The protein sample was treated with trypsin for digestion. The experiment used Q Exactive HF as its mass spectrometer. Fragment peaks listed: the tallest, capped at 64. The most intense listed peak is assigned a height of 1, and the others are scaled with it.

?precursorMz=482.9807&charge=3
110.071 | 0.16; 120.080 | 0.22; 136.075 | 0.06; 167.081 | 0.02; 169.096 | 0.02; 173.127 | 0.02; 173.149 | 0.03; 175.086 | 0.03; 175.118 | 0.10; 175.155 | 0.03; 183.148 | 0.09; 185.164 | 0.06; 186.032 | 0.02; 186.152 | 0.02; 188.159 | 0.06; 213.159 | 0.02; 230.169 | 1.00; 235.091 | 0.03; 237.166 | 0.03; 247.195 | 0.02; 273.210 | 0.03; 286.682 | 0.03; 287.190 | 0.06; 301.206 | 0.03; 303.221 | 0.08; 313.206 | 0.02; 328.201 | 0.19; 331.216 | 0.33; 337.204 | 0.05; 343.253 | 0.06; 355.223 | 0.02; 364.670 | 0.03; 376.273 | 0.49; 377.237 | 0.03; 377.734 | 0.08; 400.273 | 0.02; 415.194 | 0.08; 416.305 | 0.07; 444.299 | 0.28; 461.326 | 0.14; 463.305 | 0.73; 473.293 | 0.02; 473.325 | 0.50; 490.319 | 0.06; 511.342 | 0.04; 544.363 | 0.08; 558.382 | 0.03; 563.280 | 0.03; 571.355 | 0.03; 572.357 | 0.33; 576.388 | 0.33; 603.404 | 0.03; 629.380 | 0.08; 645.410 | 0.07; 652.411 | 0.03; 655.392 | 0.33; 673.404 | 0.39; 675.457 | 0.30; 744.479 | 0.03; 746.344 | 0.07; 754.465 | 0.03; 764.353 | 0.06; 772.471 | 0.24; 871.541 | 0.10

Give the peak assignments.
y1 +K[TMT6plex] at 376.27, y2 +S at 463.31, y3 +L at 576.39, y4 +V at 675.46, b1 +[TMT6plex]-T at 331.22, b2 +L at 444.30, b3 +Q at 572.36, b4 +T at 673.40, b5 +V at 772.47, b6 +V at 871.54, y3-H2O at 558.38, b4-H2O at 655.39, b5-H2O at 754.47, a1 at 303.22, a2 at 416.31, a3 at 544.36, a4 at 645.41, a5 at 744.48, internal VL-CO at 185.16, internal VL at 213.16, tag ion at 230.17

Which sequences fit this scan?
#1 [TMT6plex]-TLQTVVLSK[TMT6plex]: 0.99